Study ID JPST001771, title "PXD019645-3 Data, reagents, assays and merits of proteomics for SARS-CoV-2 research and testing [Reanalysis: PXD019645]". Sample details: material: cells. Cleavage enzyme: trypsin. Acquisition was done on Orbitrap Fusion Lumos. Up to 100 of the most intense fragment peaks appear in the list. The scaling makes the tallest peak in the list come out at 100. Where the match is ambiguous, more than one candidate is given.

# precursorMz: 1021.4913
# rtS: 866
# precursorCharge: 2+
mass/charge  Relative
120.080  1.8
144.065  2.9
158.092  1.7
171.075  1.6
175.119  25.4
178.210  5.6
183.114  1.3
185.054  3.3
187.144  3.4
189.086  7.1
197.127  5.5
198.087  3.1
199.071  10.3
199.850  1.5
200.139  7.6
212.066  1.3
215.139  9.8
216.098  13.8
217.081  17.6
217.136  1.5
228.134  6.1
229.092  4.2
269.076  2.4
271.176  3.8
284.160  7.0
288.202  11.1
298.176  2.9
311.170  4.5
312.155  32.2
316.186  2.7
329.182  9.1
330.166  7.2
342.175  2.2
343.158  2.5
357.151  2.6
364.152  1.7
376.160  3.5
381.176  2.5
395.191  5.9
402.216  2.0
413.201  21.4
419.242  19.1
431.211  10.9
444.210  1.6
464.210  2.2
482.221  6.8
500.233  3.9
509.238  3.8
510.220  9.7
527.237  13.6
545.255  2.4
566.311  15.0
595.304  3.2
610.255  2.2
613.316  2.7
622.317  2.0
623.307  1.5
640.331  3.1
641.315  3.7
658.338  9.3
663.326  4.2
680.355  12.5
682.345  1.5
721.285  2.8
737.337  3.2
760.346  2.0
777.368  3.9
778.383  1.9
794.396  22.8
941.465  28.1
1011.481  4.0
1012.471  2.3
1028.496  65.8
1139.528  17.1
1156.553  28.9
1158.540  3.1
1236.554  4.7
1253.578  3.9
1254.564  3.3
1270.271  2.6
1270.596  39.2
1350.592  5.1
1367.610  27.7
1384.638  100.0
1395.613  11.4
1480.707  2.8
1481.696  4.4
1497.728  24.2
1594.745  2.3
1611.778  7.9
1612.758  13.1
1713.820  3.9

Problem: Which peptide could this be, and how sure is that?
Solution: DTLTNINNQSFNNFMLR
Confidence: 0.99
Competing matches: none

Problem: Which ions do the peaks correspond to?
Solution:
175.12: y1
288.20: y2
419.24: y3
566.31: y4
680.36: y5
794.40: y6
941.47: y7
1028.50: y8
1156.55: y9
1270.60: y10
1384.64: y11
1497.73: y12
1611.78: y13
217.08: b2
330.17: b3
431.21: b4
545.26: b5
658.34: b6
158.09: y1-17
271.18: y2-17
402.22: y3-17
663.33: y5-17
777.37: y6-17
1139.53: y9-17
1253.58: y10-17
1367.61: y11-17
1480.71: y12-17
1594.75: y13-17
199.07: b2-18
312.16: b3-18
413.20: b4-18
640.33: b6-18
641.32: b6-17
189.09: a2
187.14: internal-TL-28
197.13: internal-TL-18
198.09: internal-TN-18
200.14: internal-NI-28
215.14: internal-TL
216.10: internal-TN
228.13: internal-NI
229.09: internal-NN
298.18: internal-TLT-18
311.17: internal-LTN-18
316.19: internal-TLT
329.18: internal-LTN
342.18: internal-NIN
357.15: internal-NNQ
376.16: internal-FNN
120.08: imm F

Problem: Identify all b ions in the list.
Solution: b2, b3, b4, b5 and b6.

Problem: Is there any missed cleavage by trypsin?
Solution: No, none.